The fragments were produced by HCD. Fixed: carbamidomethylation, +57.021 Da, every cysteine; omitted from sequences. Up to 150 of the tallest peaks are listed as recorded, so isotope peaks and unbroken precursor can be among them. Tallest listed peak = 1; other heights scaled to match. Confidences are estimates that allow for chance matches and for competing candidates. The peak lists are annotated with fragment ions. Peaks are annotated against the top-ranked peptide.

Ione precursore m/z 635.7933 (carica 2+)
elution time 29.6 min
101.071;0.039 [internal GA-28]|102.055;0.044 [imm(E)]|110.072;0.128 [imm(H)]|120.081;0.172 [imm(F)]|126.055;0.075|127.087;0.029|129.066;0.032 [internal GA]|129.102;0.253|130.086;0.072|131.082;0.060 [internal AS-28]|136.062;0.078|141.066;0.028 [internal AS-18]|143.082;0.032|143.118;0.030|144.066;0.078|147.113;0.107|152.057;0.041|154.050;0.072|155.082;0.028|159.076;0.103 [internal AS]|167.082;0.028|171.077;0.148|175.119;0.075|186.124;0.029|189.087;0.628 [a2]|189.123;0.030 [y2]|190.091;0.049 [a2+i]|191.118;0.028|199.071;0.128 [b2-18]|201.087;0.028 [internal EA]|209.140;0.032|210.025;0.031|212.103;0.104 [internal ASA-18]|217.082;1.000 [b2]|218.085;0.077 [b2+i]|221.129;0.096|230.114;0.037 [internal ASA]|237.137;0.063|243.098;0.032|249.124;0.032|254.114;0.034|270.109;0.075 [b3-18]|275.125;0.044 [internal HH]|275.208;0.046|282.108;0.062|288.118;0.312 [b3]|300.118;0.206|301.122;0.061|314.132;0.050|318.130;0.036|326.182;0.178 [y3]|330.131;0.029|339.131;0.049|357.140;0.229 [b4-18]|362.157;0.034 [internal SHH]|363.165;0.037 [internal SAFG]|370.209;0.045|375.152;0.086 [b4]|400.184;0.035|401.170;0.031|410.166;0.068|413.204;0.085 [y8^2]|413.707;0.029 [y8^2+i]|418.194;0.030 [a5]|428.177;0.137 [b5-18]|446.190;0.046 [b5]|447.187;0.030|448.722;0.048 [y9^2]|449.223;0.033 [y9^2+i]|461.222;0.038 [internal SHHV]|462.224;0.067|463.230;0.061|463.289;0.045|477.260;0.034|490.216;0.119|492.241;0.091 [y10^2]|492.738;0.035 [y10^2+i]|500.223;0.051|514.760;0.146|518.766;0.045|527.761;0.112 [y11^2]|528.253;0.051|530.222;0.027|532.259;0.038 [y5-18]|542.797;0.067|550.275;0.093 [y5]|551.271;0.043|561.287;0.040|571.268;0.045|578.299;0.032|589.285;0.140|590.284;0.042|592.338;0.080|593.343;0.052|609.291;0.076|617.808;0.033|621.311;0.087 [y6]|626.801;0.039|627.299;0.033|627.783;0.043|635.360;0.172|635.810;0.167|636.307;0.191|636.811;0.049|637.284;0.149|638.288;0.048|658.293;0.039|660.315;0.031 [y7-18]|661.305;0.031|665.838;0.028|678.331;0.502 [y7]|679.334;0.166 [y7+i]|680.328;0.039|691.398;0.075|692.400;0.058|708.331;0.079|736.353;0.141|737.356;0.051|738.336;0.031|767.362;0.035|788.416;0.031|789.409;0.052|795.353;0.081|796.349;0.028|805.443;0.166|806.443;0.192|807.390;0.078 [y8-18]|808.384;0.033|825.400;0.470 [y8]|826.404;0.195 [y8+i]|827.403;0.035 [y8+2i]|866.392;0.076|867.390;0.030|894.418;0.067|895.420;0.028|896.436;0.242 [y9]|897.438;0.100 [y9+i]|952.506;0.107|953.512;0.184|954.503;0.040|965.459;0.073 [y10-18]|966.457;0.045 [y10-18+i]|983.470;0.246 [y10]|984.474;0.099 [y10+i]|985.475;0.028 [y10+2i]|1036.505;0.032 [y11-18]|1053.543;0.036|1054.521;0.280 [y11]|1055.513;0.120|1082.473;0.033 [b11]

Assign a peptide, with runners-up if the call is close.
SEASAFGASHHVA
Estimated probability: 99%

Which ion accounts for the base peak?
The ion b2 gives the peak at m/z 217.082; it corresponds to the first 2 residues (SE), charge 1+.

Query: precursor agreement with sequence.
The deviation from the calculated m/z of 635.7942 is -1.4 ppm.

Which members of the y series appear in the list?
y2, y3, y5, y6, y7, y8, y9, y10 and y11.

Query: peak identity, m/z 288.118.
At m/z 288.118: b3, corresponding to the first 3 residues (SEA), charge 1+.